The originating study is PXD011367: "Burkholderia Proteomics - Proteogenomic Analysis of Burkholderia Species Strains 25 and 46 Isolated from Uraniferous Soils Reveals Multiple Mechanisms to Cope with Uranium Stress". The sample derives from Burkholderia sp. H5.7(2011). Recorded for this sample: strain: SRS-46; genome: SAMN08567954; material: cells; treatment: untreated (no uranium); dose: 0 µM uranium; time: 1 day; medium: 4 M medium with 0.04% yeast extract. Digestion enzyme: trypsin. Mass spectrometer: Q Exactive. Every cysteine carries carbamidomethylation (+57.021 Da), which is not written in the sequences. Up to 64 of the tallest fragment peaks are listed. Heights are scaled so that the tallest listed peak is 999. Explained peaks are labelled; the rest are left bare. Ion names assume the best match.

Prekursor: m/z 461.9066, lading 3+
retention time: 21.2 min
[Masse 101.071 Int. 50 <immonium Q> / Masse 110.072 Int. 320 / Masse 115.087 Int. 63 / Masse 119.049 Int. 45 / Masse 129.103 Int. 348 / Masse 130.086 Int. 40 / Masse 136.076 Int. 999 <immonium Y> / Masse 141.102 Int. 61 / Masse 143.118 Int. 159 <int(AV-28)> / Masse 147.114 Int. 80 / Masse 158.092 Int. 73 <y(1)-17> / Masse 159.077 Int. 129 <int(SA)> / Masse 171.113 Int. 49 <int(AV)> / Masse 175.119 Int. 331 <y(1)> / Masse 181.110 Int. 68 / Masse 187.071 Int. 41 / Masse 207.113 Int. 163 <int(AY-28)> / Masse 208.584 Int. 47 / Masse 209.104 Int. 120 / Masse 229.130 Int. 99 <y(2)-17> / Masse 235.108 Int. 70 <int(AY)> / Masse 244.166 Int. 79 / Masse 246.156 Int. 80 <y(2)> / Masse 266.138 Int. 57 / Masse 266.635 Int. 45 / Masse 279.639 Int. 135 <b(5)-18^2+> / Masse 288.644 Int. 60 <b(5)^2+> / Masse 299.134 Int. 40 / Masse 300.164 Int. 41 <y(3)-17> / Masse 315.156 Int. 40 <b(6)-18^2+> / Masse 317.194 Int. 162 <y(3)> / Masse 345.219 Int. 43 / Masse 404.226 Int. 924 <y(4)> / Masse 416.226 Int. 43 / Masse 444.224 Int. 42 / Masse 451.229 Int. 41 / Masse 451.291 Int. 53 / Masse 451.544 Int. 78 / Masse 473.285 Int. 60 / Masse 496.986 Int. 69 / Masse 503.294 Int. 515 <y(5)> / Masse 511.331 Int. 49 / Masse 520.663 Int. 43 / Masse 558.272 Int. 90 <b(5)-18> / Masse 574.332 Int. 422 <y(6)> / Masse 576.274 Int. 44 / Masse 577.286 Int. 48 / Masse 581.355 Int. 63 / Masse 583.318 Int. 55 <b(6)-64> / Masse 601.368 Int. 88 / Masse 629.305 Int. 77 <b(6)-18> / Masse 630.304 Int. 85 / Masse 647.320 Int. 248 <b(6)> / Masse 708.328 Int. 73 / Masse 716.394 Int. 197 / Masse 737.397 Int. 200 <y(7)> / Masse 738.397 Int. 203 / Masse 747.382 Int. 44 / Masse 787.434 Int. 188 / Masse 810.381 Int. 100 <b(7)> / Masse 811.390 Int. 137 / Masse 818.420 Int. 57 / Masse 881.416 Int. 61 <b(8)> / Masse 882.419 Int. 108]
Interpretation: KAM[Oxidation]QTAYAVSAAR (confident)
Modifications: oxidation on M3
Chemical formula: C58H98N18O19S
Calculated mass: 1382.6976 Da
Matched intensity: 62%
Backbone bonds with an ion: 8 of 12